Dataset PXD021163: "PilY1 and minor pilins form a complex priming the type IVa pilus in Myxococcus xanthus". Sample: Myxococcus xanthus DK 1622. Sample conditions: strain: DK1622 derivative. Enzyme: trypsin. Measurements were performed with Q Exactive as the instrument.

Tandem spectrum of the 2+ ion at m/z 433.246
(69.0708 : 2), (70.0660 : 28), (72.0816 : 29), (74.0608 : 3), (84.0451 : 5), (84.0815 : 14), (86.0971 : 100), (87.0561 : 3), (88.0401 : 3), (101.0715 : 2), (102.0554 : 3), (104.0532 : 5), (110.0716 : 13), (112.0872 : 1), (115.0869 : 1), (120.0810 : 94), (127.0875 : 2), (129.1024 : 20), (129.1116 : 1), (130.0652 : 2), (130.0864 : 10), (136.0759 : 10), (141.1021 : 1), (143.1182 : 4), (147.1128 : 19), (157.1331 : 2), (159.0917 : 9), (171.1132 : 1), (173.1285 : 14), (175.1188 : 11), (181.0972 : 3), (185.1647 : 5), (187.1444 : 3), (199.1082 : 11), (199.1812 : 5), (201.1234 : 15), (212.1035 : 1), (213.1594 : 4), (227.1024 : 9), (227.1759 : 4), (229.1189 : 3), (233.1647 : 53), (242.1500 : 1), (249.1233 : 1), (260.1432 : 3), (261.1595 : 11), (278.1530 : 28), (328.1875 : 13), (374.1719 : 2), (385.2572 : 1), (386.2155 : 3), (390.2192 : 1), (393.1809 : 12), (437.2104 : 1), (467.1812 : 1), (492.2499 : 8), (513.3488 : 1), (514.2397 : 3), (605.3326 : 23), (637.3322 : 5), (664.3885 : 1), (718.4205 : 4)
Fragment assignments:
147.1128: y1 +K
278.1530: y2 +M
393.1809: y3 +D
492.2499: y4 +V
605.3326: y5 +I
718.4205: y6 +I
261.1595: b2 +FI
129.1024: y1-H2O
130.0864: y1-NH3
260.1432: y2-H2O
233.1647: a2
185.1647: IV-CO internal
199.1812: II-CO internal
213.1594: IV internal
227.1759: II internal
328.1875: IVD internal
72.0816: immonium V
84.0815: immonium K-NH3
86.0971: immonium L/I
88.0401: immonium D
104.0532: immonium M
120.0810: immonium F
Candidate: FIIVDMK (very high)
Modified residues: none
Calculated mass: 864.4779 Da
Backbone bonds with an ion: 6 of 6
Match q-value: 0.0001
Protein match: Type II/IV secretion system protein (MXAN_3107, Q1D7R3)
Order taken from the database: none